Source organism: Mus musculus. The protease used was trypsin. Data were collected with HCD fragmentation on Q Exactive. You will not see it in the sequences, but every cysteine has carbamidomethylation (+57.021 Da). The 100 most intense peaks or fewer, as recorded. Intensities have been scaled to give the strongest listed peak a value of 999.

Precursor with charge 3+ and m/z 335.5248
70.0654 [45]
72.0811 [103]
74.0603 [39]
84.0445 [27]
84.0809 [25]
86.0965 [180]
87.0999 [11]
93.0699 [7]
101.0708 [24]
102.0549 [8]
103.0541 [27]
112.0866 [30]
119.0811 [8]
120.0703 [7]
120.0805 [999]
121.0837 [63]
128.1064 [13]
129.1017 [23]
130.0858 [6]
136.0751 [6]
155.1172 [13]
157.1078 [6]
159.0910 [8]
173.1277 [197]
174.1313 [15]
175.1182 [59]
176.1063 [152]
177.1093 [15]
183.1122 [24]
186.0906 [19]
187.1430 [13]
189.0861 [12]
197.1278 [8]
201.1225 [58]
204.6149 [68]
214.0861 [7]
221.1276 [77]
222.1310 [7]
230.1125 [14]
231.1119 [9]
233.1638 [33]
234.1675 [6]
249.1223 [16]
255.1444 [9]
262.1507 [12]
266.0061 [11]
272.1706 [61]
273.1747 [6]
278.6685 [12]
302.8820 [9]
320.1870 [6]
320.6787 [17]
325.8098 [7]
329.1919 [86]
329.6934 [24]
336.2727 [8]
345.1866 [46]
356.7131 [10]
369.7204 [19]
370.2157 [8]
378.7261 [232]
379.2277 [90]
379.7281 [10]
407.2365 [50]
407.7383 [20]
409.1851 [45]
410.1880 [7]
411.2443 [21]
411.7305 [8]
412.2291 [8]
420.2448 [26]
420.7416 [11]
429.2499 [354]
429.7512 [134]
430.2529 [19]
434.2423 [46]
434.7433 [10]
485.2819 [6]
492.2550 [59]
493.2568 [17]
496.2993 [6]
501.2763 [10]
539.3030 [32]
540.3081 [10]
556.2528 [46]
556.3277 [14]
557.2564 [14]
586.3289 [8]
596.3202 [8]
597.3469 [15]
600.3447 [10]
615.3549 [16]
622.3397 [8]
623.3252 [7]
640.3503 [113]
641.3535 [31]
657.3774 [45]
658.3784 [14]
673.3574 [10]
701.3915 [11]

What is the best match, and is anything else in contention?
FTVTQRPR (0.99)

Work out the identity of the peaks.
175.12 y1, 272.17 y2, 556.33 y4, 278.67 y4++, 657.38 y5, 329.19 y5++, 378.73 y6++, 429.25 y7++, 249.12 b2, 157.11 y1-H2O, 255.14 y2-NH3, 411.24 y3-NH3, 539.30 y4-NH3, 640.35 y5-NH3, 320.19 y5-H2O++, 320.68 y5-NH3++, 369.72 y6-H2O++, 370.22 y6-NH3++, 420.24 y7-H2O++, 231.11 b2-H2O, 221.13 a2, 173.13 internal-TV-CO, 183.11 internal-TV-H2O, 201.12 internal-TV, 230.11 internal-TQ, 485.28 internal-VTQR, 70.07 imm P, 72.08 imm V, 74.06 imm T, 84.04 imm Q-NH3, 101.07 imm Q, 112.09 imm R-NH3, 120.08 imm F, 121.08 imm F M+1, 174.13 internal-TV-CO M+1, 222.13 a2 M+1, 273.17 y2 M+1, 329.69 y5++ M+1, 379.23 y6++ M+1, 379.73 y6++ M+2, 429.75 y7++ M+1, 430.25 y7++ M+2, 540.31 y4-NH3 M+1, 641.35 y5-NH3 M+1, 658.38 y5 M+1